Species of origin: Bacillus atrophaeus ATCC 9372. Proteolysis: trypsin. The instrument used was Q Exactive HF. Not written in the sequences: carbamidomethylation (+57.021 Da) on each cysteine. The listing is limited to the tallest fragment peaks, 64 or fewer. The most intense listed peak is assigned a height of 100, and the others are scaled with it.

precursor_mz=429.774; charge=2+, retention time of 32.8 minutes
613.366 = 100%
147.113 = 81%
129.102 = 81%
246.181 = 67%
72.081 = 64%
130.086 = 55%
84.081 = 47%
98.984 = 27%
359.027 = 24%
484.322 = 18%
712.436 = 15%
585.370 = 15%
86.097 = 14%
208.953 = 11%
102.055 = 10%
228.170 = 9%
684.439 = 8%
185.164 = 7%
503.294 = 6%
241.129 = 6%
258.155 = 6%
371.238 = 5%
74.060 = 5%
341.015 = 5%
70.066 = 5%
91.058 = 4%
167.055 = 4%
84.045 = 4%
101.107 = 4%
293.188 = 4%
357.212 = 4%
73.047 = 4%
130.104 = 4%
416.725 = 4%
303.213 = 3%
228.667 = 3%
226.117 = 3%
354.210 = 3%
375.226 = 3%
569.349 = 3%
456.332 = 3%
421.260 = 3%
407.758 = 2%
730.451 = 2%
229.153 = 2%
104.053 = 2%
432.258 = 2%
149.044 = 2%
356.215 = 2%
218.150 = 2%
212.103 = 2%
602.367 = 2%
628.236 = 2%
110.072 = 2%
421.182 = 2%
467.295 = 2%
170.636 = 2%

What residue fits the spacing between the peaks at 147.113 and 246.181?
The step is 99.068; valine (V) has residue mass 99.068 and matches it.

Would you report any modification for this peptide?
Modifications to report: none.

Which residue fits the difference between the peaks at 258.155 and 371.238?
Observed 113.083, residue mass 113.084, matched to leucine or isoleucine (L/I).

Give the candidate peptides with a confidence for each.
TRLLEVK
Match confidence: high

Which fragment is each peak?
immonium V 72.08, a1 74.06, immonium E-H2O 84.05, immonium K-NH3 84.08, immonium L/I 86.10, immonium K 101.11, immonium E 102.06, y1-H2O 129.10, y1-NH3 130.09, y1-H2O 13C 130.10, y1 147.11, y2-H2O 228.17, y2-NH3 229.15, b2-NH3 241.13, y2 246.18, b2 258.16, b3-NH3 354.21, int LLE 356.22, y3-H2O 357.21, b3 371.24, y3 375.23, precursor-NH3^2 421.26, a4 456.33, b4-NH3 467.30, b4 484.32, a5 585.37, b5 613.37, a6 684.44, b6 712.44

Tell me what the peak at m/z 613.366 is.
m/z: 613.366 | Ion: b5 | Description: the first 5 residues (TRLLE), charge 1+

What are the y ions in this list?
y1, y2 and y3.